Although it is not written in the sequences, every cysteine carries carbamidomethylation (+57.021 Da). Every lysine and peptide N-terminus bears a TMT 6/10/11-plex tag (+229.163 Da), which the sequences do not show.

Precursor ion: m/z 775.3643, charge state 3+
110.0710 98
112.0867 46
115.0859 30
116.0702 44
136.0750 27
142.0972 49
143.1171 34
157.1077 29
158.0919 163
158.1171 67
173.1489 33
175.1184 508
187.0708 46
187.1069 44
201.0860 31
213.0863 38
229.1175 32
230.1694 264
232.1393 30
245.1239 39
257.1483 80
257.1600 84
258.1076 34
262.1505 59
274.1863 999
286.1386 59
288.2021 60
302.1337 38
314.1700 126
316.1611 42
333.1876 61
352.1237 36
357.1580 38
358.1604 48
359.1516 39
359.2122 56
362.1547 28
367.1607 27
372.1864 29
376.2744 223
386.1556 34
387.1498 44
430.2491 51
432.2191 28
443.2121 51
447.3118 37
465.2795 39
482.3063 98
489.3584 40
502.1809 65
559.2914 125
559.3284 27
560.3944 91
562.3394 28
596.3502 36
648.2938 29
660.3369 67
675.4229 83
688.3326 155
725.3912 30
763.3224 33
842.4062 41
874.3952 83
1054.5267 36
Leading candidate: EAEEPGPDSENSQENPPLR, almost certain, 99%
Modified residues: only the fixed ones | Formula: C93[13C]4H151N26[15N]O39 | Calculated mass: 2323.0767 Da | Mass error: -2.4 ppm | Backbone bonds with an ion: 11 of 18 | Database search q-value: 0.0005 | Protein: MAP kinase-activating death domain protein (MADD, Q8WXG6) | Position in protein: 681-699 | Taxon: Homo sapiens
Peaks accounted for: 175.1184 -> y(1); 230.1694 -> tag ion; 158.0919 -> y(1)-NH3; 688.3326 -> b(4); 559.2914 -> b(3); 482.3063 -> y(4); 874.3952 -> y(16)-H2O++; 660.3369 -> a(4); 288.2021 -> y(2); 359.2122 -> b(1); 430.2491 -> b(2); 112.0867 -> imm. R-NH3; 842.4062 -> b(6); 465.2795 -> y(4)-NH3; 1054.5267 -> y(9); 596.3502 -> y(5); 725.3912 -> y(6); 157.1077 -> y(1)-H2O; 367.1607 -> internal-PGPD

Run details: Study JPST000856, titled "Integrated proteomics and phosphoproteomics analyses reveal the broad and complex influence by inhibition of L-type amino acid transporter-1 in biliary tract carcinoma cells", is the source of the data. The material is from Homo sapiens. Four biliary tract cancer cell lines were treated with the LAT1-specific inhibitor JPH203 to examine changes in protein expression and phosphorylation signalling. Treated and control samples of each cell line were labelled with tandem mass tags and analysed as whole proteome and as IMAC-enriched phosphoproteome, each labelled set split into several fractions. Recorded for this sample: strain: KKU-055; material: biliary tract cancer cells; extract: whole proteome. Digestion of the proteins employed trypsin. The spectra were recorded on Q Exactive.